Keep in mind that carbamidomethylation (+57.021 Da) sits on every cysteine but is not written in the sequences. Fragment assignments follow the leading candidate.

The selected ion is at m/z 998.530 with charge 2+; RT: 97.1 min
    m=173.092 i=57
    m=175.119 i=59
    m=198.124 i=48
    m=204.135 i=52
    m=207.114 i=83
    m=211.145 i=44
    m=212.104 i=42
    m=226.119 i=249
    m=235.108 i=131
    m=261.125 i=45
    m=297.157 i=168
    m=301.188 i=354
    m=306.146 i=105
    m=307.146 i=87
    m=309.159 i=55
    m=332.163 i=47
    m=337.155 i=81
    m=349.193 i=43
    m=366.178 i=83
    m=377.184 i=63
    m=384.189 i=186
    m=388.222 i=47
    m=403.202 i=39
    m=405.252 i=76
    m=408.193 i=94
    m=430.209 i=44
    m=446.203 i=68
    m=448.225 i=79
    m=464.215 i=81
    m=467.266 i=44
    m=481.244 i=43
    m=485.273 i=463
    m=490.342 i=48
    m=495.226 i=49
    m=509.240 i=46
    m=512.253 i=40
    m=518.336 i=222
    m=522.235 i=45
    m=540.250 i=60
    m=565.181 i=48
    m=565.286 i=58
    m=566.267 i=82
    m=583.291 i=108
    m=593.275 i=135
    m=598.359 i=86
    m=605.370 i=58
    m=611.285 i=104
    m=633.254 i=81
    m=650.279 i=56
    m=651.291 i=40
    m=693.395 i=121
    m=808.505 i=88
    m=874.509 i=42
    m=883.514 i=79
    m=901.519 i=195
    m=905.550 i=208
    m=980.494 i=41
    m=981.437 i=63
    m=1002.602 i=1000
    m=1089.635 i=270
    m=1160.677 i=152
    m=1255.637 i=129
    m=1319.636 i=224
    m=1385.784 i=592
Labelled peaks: 204.14 y_2; 301.19 y_3; 388.22 y_4; 485.27 y_5; 598.36 y_6; 905.55 y_9; 1002.60 y_10; 1089.64 y_11; 1160.68 y_12; 1385.78 y_14; 693.40 y_14^2+; 235.11 b_2; 306.15 b_3; 464.22 b_5; 611.29 b_6; 467.27 y_5-H2O; 446.20 b_5-H2O; 593.28 b_6-H2O; 207.11 a_2; 583.29 a_6; 173.09 AT internal; 198.12 PQ-CO internal; 211.15 PL internal; 226.12 PQ internal; 297.16 PQA internal; 377.18 ATGF internal; 384.19 PQAS internal; 403.20 TGFP internal; 405.25 PPPL internal; 430.21 GFPQ internal; 481.24 PQASP internal; 518.34 PPPLL internal; 605.37 PPLLPS internal
Proposed sequence: AYATGFPQASPPPLLPSPGK
Reliability: 99%
Modifications: none | Molecular formula: C94H142N22O26 | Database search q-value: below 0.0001 | Protein match: RRM domain-containing protein (A0A8R2R432) | Location: 228-247 | Organism: Bombyx mori | Stretches of unproven order: A1-Y2, T4-G5, P7-Q8, P12-L14, G19-K20

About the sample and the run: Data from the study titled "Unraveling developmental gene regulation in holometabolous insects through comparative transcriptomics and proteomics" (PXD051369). Biological source: Bombyx mori. Conditions of this sample: material: whole animal; time: pupa, day 3 post-pupation; stage: pupa. Proteolysis was carried out with trypsin. Fragmentation was carried out by HCD, with Orbitrap Exploris 480 as the instrument.